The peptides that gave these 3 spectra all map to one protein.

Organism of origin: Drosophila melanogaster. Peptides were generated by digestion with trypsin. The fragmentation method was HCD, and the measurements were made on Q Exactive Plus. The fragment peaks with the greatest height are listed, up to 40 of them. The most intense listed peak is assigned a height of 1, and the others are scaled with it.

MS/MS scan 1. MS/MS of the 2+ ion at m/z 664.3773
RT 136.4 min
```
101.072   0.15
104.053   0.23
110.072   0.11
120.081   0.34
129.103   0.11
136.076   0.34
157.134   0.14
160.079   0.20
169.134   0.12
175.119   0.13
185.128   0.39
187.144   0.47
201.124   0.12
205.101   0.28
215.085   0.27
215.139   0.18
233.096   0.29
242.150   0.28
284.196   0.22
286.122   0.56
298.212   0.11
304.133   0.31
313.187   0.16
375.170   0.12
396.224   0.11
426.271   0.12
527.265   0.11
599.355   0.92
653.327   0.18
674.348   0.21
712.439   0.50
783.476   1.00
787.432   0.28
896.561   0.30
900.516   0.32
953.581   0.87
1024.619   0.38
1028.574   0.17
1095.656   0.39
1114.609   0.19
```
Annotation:
783.476 y7
599.355 y5
953.581 y9
286.122 b3-H2O
712.439 y6
1095.656 y11
185.128 y1
1024.619 y10
120.081 imm F
304.133 b3
896.561 y8
233.096 b2
205.101 a2
242.150 int(AGL)
215.085 b2-H2O
104.053 imm M
313.187 int(AAGL)
375.170 b4
298.212 y2
527.265 b6-H2O
Putative peptide: MTAAGLALPFGLR(+10.01)
Reliability: almost certain

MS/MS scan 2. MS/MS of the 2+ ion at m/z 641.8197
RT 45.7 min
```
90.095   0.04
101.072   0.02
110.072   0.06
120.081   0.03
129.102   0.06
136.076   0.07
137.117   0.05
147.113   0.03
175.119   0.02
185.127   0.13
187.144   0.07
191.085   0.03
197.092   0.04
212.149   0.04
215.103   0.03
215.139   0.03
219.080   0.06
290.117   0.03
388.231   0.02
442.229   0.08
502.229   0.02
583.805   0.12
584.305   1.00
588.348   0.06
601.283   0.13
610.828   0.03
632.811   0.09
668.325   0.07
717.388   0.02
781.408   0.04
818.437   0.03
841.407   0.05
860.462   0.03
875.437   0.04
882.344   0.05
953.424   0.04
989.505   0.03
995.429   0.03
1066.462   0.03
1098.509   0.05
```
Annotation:
584.305 y10²⁺
185.127 y1
632.811 precursor-H2O²⁺
442.229 y4
668.325 y6
136.076 imm Y
1098.509 b10
841.407 b7
781.408 y7
502.229 b4
Putative peptide: DGYR(+10.01)LPEGAER(+10.01)
Reliability: almost certain

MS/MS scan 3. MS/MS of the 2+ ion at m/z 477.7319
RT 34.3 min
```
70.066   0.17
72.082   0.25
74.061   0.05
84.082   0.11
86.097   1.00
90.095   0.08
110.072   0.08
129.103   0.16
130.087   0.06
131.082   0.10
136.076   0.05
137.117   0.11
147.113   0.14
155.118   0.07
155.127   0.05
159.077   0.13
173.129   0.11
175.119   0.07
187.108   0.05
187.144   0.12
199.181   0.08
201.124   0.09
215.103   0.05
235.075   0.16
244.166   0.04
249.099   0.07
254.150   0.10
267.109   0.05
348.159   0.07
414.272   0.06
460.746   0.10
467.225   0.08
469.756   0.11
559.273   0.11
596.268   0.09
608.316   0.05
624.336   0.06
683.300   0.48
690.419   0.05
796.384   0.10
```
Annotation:
86.097 imm L/I
683.300 y5
159.077 b2
173.129 int(SI-CO)
796.384 y6
254.150 b3-H2O
131.082 a2
596.268 y4
201.124 int(SI)
467.225 y3
175.119 y1
136.076 imm Y
244.166 a3
Putative peptide: ASISEYQ(+0.98)R
Reliability: almost certain

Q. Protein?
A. Protein misato (mst, O01939).

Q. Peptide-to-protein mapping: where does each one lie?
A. ASISEYQR (132-139), MTAAGLALPFGLR (368-380), DGYRLPEGAER (491-501).

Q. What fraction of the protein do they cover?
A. The protein has 574 residues and they cover 32 of them (6%).